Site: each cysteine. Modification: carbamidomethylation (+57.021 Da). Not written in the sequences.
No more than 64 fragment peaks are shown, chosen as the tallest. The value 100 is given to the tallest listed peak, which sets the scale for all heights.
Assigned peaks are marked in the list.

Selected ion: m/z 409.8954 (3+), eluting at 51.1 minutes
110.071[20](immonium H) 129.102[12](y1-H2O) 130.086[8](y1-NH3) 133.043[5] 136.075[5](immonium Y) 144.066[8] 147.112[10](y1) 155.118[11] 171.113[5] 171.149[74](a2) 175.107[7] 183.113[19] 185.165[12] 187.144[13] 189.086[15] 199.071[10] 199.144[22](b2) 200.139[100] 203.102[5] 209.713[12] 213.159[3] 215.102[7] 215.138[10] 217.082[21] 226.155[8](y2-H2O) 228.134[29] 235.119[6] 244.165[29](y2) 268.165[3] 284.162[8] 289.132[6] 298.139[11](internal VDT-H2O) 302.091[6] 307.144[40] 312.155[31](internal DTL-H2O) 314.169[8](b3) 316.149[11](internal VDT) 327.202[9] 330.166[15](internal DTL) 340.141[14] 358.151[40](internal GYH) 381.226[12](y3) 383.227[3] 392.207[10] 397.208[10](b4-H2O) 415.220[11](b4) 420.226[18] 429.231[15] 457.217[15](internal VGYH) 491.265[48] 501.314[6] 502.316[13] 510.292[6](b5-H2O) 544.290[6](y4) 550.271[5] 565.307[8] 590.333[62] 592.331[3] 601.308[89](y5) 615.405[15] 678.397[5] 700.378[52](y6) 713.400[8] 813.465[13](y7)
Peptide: VVDTLVGYHPK
Posterior probability: 99%
Chemical formula: C57H90N14O16 | Error: -1.3 ppm | Bond coverage: 9 of 10
Probably co-isolated: NLVALCK [z=2] - b2 228.134, y2 307.144, b3 327.202, y3 420.226, y4 491.265, y5 590.333

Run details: Experimental condition: organism: Liquorilactobacillus hordei; strain: TMW 1.1822; material: whole culture cells; treatment: none (single culture); time: 10 hour; medium: water kefir medium. The digesting enzyme was trypsin. Spectra were acquired by HCD fragmentation; the instrument was Q Exactive HF.